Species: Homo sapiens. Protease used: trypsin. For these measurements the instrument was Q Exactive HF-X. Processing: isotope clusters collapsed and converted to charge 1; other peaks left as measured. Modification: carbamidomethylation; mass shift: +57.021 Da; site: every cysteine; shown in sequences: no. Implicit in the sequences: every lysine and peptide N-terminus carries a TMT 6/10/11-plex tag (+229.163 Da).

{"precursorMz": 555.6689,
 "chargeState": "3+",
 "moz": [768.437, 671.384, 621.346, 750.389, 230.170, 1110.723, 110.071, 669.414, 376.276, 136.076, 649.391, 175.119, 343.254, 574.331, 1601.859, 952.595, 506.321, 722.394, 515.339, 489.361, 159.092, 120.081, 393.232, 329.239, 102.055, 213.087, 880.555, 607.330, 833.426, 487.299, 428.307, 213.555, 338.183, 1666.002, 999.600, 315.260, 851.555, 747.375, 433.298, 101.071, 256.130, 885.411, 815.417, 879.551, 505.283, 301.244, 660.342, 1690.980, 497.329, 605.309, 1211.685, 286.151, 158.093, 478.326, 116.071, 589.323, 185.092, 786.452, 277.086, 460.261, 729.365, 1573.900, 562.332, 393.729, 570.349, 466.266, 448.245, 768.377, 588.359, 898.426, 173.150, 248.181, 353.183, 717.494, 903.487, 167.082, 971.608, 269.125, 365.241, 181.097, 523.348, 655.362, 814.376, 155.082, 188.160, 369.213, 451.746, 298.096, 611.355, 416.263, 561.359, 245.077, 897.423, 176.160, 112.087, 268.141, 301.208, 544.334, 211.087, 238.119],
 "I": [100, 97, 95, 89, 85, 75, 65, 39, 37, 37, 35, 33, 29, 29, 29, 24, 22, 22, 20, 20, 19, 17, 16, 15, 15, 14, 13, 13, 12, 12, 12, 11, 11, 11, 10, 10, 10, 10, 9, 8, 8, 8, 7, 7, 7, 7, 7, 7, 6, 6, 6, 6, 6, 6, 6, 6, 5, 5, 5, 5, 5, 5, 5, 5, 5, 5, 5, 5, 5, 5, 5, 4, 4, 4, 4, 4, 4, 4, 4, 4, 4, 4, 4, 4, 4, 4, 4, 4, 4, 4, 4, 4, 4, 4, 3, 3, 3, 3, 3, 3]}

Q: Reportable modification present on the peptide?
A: No, nothing to report.

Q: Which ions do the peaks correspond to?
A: y1 376.276, y2 489.361, y3 649.391, y4 786.452, y4++ 393.729, b1 329.239, b2 428.307, b3 515.339, b5 669.414, b7 879.551, y4-H2O 768.437, b3-H2O 497.329, a1 301.244, a7 851.555, immonium H 110.071, whole tag 230.170

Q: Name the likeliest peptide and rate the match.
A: VVSPGPLHCLK
Posterior probability: 0.99

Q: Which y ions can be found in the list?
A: y1, y2, y3 and y4.